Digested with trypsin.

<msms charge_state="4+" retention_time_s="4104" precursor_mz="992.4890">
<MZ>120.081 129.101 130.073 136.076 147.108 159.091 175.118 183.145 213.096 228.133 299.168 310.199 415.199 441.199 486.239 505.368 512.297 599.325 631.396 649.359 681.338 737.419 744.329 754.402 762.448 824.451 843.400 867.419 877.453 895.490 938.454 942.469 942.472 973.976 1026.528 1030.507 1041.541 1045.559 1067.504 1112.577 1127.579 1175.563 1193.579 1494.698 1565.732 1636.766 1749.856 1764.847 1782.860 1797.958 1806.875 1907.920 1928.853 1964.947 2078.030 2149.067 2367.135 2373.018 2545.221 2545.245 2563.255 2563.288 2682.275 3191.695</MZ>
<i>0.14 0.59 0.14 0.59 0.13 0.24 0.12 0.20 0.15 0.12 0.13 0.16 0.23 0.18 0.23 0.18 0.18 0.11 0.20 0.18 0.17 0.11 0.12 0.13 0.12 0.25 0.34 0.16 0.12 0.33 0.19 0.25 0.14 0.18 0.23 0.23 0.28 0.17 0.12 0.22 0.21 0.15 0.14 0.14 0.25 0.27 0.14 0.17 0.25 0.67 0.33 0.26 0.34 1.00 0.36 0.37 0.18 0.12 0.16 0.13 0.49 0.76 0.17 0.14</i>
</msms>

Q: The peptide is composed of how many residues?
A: 36 residues in total.

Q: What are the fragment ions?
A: y19 (1964.947); Imm-Y (136.076); y24 (2563.255); y21 (2149.067); y20 (2078.030); b7 (843.400); y17 (1806.875); b9 (1041.541); y15 (1636.766); y18 (1907.920); y14 (1565.732); b8 (942.469); Imm-W (159.091); int(PVW(+31.99)) (415.199); y20-H2O 2+ (1030.507); b10 (1112.577); y22 (2367.135); y4 (512.297); y5 (649.359); y19-H2O 2+ (973.976); y22-NH3 2+ (1175.563); y16 (1749.856); y13 (1494.698); y24-H2O (2545.245); b6 (744.329); y1 (175.118); b2 (228.133)

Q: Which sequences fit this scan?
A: VQDWTNVVVAYEPVW(+31.99)AIGTGLAATSDDAQDIHHSIR
Certainty: 85%